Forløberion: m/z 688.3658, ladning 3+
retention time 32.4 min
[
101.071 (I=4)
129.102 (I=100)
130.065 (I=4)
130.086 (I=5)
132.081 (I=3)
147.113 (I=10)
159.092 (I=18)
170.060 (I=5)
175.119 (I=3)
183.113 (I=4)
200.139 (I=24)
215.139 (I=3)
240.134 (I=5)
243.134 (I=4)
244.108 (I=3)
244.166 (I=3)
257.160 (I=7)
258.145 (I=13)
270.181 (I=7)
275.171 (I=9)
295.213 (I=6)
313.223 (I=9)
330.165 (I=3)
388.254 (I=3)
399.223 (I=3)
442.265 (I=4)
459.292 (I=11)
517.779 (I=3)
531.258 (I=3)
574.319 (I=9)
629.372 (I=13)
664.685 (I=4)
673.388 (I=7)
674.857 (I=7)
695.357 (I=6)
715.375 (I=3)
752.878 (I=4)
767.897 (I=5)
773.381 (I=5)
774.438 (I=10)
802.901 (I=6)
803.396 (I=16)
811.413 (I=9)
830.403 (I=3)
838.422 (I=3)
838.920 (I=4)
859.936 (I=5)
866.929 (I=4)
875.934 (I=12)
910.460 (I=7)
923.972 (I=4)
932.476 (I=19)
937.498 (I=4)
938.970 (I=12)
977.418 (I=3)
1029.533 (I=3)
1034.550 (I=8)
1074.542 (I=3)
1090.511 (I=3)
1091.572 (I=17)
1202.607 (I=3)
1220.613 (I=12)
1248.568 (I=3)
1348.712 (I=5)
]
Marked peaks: immonium Q (101.071), y1-H2O (129.102), y1-NH3 (130.086), y1 (147.113), immonium W (159.092), b2-NH3 (183.113), b2 (200.139), internal LE-CO (215.139), internal LE (243.134), y2-H2O (257.160), y2-NH3 (258.145), y2 (275.171), b3-H2O (295.213), b3 (313.223), internal LES (330.165), y3 (388.254), internal VDAI (399.223), b4 (442.265), y4 (459.292), y9^2+ (517.779), internal ESWK (531.258), y5 (574.319), y17^3+ (664.685), y6 (673.388), y12^2+ (674.857), b6 (715.375), y13^2+ (767.897), y7 (774.438), b14^2+ (802.901), y14^2+ (811.413), b15^2+ (838.422), b15^2+ iso1 (838.920), y15-H2O^2+ (866.929), y15^2+ (875.934), y16-NH3^2+ (923.972), y16^2+ (932.476), y8 (937.498), b9 (1029.533), y9 (1034.550), y10-NH3 (1074.542), y10 (1091.572), y11-H2O (1202.607), y11 (1220.613), y12 (1348.712)
Leading candidate: AKLESWKEGPYTVDAIQK, probability 99%
PTMs: none | Formula: C94H147N23O29 | Calculated mass: 2062.0735 Da | Explained intensity: 78% | Cleavages seen: 17 of 17 | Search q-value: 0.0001 | Source protein: Dystrophin (DMD, P11532) | Location: 2601-2618 | Organism: Homo sapiens

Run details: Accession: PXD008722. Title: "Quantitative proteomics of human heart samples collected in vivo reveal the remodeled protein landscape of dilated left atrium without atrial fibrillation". Species: Homo sapiens. Recorded for this sample: material: right atrium biopsy; clinical group: mitral valve regurgitation; fraction: 5. Protease for the digest: trypsin. Acquisition: HCD on Q Exactive.